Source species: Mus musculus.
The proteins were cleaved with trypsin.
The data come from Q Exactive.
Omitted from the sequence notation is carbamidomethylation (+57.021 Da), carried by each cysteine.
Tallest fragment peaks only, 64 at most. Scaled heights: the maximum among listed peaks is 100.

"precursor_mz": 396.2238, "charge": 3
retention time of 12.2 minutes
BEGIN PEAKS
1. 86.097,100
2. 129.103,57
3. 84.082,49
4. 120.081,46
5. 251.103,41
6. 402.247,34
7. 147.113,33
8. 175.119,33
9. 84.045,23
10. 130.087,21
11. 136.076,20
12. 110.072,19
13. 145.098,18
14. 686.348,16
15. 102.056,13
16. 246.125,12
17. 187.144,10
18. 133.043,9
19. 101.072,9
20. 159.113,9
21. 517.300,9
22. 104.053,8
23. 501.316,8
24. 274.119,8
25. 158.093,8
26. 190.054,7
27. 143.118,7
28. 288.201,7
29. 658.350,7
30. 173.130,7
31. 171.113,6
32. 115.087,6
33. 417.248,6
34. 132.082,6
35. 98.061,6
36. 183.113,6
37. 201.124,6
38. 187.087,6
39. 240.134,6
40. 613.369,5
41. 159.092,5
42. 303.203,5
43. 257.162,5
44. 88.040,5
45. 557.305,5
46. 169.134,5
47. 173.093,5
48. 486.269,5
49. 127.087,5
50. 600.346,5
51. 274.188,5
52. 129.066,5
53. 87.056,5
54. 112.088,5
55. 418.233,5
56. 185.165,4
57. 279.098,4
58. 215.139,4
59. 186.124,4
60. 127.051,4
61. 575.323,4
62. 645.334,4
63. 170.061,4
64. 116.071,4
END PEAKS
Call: TLRDAEVGAVR
Confidence in the match: 99%
Alternative assignments: none
Modifications: none
Molecular formula: C49H87N17O17
Monoisotopic mass: 1185.6466 Da
Mass error: +2.5 ppm
Explained intensity: 35%
Bonds covered: 8 of 10
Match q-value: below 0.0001
Protein's organism: Mus musculus
Observed mass: 1185.650 Da
Residues the ladder does not order: T1-L2, G8-A9
Peak identities: {"84.045": "immonium E-H2O", "86.097": "immonium L/I", "88.040": "immonium D", "102.056": "immonium E", "112.088": "immonium R-NH3", "158.093": "y1-NH3", "175.119": "y1", "186.124": "b3++", "187.144": "a2", "215.139": "b2", "257.162": "y2-NH3", "274.188": "y2", "402.247": "y4", "486.269": "b4", "501.316": "y5", "557.305": "b5", "658.350": "a6", "686.348": "b6"}